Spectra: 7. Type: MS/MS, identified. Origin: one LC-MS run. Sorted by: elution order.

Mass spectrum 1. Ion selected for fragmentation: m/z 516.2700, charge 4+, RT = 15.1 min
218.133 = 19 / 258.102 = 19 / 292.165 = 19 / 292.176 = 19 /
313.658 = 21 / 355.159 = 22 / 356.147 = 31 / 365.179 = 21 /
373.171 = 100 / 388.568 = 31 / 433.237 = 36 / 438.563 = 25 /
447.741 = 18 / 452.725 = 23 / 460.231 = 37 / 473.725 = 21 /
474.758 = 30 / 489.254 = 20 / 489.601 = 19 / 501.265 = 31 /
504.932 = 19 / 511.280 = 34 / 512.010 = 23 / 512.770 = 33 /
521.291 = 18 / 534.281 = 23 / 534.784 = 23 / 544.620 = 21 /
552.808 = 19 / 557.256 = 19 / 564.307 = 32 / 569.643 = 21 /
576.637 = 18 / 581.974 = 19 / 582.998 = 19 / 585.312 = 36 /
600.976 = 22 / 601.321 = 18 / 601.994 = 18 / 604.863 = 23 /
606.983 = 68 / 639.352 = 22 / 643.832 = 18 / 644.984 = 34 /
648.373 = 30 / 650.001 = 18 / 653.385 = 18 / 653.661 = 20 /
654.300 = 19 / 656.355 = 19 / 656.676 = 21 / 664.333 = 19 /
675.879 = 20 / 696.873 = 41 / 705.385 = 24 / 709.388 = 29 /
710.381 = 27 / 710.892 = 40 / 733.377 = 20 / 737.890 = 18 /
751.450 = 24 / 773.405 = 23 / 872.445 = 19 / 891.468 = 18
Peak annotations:
355.159	y3-H2O
356.147	y3-NH3
373.171	y3
501.265	y4
512.010	prec-NH3^4
639.352	y10-NH3^2
654.300	b6
664.333	y5
773.405	y12^2
872.445	y14-NH3^2
891.468	y7
Best match: PFGNTHNKFKLNYKPQE [0.90]
Bonds covered: 6 of 16
Organism: Mus musculus
Order not fixed by the main ion series: P1-T5, N7-K10, L11-N12, P15-E17

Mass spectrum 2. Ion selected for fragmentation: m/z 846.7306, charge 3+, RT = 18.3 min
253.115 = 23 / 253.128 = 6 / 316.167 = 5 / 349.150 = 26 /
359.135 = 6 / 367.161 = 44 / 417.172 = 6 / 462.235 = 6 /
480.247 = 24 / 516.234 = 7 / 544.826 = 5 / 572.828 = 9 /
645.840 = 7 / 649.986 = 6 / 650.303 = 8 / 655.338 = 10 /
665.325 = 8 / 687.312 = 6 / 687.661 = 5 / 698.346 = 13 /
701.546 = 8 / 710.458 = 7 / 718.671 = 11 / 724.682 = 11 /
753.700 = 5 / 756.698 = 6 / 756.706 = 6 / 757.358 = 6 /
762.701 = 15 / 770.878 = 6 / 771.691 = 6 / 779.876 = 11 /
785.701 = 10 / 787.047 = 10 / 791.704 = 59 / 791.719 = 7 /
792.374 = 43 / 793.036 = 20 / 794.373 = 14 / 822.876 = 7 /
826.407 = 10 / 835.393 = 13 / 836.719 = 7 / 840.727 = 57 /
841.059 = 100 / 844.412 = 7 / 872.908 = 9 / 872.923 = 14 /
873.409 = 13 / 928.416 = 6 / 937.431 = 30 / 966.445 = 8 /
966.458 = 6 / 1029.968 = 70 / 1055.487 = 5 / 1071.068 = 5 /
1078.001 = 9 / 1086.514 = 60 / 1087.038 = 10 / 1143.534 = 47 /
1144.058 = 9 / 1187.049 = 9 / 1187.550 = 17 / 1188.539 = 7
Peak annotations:
253.115	y2
349.150	y3-H2O
367.161	y3
417.172	b5
462.235	y4-H2O
480.247	y4
665.325	y6
698.346	b14^2
770.878	b15-H2O^2
779.876	b15^2
794.373	y7
822.876	y15^2
840.727	prec-H2O^3
841.059	prec-NH3^3
872.908	b17^2
873.409	b17^2+i
928.416	b18-H2O^2
937.431	b18^2
1029.968	b20^2
1078.001	b21-NH3^2
1086.514	b21^2
1143.534	b22^2
1187.049	b23^2
1187.550	b23^2+i
Best match: SGGSQVKSYGQTKSYGEEGQLNSF [0.90]
Bonds covered: 10 of 23
Order not fixed by the main ion series: S1-Q5, V6-Y9, G10-S14, G16-E17, G19-Q20

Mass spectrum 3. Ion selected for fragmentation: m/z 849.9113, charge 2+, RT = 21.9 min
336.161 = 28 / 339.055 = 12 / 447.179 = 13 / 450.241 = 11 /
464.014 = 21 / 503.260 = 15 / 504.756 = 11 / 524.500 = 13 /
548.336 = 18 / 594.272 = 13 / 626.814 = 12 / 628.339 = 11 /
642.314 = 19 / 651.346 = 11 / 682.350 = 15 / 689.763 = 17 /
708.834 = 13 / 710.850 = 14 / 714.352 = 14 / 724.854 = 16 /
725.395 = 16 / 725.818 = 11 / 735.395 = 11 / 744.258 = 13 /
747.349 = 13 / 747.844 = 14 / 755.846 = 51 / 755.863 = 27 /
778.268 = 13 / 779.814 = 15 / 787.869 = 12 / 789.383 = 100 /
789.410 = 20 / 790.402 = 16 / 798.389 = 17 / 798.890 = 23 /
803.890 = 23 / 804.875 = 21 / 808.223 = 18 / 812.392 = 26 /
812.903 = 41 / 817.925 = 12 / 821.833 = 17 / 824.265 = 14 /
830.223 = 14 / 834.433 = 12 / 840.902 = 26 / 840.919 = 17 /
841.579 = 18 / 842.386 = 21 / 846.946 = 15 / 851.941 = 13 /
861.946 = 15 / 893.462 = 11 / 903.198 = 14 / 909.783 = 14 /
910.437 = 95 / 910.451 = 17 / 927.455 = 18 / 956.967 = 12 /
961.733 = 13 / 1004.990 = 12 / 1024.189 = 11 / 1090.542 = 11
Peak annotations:
336.161	y3
747.349	b14-NH3^2
747.844	b14-NH3^2+i
755.846	b14^2
789.383	y8
803.890	b15-NH3^2
812.392	b15^2
840.902	prec-H2O^2
910.437	b8
Best match: LNRDPEGQPGGELM[Oxidation]LG [0.85]; else something unlisted [0.15]
Bonds covered: 4 of 15
Order not fixed by the main ion series: L1-Q8, P9-L13

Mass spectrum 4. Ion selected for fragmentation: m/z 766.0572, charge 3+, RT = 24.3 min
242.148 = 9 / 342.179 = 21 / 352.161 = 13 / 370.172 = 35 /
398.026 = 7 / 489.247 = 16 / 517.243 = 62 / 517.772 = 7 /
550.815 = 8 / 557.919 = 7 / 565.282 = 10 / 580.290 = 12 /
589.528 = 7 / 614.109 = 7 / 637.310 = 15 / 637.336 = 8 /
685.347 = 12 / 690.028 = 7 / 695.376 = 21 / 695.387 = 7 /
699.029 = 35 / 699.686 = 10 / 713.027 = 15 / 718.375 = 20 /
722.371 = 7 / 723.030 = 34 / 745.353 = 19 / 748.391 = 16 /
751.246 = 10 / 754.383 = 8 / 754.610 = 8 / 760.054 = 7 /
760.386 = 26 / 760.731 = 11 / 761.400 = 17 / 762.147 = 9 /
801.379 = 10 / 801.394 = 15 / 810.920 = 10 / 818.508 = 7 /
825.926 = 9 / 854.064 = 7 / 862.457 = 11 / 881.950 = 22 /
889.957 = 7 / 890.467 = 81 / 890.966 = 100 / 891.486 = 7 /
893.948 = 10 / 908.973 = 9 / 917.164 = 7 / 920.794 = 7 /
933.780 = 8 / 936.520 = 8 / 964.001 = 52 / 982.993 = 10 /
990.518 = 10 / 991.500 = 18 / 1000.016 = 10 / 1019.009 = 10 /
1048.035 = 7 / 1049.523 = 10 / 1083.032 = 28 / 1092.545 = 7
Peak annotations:
242.148	y2-H2O
342.179	a5
352.161	b5-H2O
370.172	b5
489.247	a6
517.243	b6
637.310	b13^2
695.376	y6
699.029	y19^3
748.391	y13^2
760.054	prec-H2O^3
760.386	prec-NH3^3
801.394	b9
881.950	y16-NH3^2
890.467	y16^2
890.966	y16^2+i
908.973	b18^2
936.520	y8
964.001	y17^2
990.518	y18-H2O^2
1019.009	b20^2
1048.035	y19^2
1083.032	b21^2
Best match: SGGPAFGQVKSQESQIKSYGQL [0.90]
Bonds covered: 10 of 21
Order not fixed by the main ion series: S1-G3, P4-A5, G7-V9, K10-E13, Q15-I16, K17-S18, Y19-G20

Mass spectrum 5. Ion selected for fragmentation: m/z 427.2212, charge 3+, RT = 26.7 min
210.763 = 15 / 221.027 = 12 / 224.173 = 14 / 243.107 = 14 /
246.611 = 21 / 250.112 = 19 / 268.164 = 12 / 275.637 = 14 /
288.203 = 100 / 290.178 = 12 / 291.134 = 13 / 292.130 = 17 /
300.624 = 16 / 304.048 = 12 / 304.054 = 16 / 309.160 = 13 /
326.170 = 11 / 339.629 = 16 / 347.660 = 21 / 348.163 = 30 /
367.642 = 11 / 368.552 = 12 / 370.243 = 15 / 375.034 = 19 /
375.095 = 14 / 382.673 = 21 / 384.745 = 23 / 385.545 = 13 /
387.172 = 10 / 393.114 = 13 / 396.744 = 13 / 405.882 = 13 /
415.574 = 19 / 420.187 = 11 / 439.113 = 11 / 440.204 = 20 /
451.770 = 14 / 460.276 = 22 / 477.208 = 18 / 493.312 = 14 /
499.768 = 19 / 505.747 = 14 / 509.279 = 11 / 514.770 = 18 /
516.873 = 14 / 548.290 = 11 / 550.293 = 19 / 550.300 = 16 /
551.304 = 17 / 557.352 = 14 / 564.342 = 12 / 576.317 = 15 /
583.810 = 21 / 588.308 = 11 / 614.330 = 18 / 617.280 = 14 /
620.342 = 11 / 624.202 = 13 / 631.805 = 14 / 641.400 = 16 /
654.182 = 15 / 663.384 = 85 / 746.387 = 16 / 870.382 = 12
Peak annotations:
288.203	y2
300.624	b5-NH3^2
370.243	internal QKL
460.276	y7^2
550.300	y4
617.280	b5
663.384	y5
Best match: DMNQKLFDLR [0.90]
Bonds covered: 4 of 9
Organism: Mus musculus
Order not fixed by the main ion series: D1-N3, Q4-K5, F7-D8, L9-R10

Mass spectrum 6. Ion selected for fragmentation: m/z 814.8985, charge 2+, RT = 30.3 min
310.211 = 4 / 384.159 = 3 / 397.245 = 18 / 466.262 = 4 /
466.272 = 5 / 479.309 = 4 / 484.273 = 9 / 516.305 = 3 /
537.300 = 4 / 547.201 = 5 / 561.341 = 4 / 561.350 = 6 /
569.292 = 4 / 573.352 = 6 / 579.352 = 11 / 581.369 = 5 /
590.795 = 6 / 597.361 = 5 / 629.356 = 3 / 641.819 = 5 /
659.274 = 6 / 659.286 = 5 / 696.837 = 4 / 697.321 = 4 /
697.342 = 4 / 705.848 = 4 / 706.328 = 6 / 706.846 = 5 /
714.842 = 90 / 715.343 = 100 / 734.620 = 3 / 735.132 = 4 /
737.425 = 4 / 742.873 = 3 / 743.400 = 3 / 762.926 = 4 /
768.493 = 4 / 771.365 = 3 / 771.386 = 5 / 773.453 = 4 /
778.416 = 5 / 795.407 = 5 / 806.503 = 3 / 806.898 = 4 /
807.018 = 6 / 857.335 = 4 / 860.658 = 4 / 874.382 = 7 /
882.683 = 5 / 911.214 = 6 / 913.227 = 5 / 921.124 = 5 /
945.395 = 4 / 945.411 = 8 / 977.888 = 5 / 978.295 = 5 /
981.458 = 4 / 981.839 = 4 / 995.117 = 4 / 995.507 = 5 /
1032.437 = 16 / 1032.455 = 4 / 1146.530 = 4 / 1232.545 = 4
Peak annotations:
310.211	internal LPV
397.245	b4
466.262	b5-H2O
484.273	b5
579.352	b6-H2O
597.361	b6
659.274	y5
705.848	y13-H2O^2
706.328	y13-NH3^2
714.842	y13^2
715.343	y13^2+i
737.425	b8-H2O
771.386	y14^2
857.335	y7-NH3
874.382	y7
945.411	y8
1032.437	y9
1232.545	y11
Best match: SLPVSLSASQSWHTE [0.99]
Bonds covered: 8 of 14
Organism: Mus musculus
Order not fixed by the main ion series: P3-V4, S9-Q10, S11-E15

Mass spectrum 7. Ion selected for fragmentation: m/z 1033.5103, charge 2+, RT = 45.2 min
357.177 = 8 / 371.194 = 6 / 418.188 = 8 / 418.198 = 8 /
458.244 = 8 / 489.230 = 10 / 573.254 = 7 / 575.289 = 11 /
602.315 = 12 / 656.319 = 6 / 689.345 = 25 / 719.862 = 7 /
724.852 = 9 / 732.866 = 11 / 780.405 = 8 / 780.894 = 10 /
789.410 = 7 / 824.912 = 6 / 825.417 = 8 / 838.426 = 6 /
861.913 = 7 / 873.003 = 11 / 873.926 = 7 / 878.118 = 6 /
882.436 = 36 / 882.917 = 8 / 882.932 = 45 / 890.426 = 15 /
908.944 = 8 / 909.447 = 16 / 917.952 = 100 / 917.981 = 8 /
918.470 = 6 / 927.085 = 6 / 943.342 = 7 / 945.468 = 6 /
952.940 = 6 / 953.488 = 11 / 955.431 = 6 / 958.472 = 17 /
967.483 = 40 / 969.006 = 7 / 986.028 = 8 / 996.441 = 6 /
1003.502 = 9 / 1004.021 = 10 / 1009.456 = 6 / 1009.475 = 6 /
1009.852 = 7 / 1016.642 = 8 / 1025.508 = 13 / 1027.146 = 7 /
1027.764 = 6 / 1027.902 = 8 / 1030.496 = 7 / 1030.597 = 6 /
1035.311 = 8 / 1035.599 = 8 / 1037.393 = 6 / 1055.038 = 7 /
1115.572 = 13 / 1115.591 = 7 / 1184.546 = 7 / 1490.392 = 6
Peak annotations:
357.177	internal ADAV
371.194	internal AGEL
418.198	y4
489.230	y5
575.289	b5
602.315	y6
689.345	y7
732.866	b14^2
780.405	b15-H2O^2
780.894	b15-NH3^2
789.410	b15^2
824.912	b16^2
825.417	b16^2+i
873.926	b17-NH3^2
882.436	b17^2
882.932	b17^2+i
908.944	b18-H2O^2
909.447	b18-NH3^2
917.952	b18^2
958.472	b19-H2O^2
967.483	b19^2
1115.591	b11
Best match: RAPSYGAGELLDFSLADAVN [0.90]
Bonds covered: 9 of 19
Organism: Mus musculus
Order not fixed by the main ion series: R1-Y5, G6-L11, D12-F13

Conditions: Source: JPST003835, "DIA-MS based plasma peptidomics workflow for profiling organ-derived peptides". The biological source of the sample is Mus musculus. Measurement was carried out with no protease digestion. Instrument of acquisition: timsTOF HT.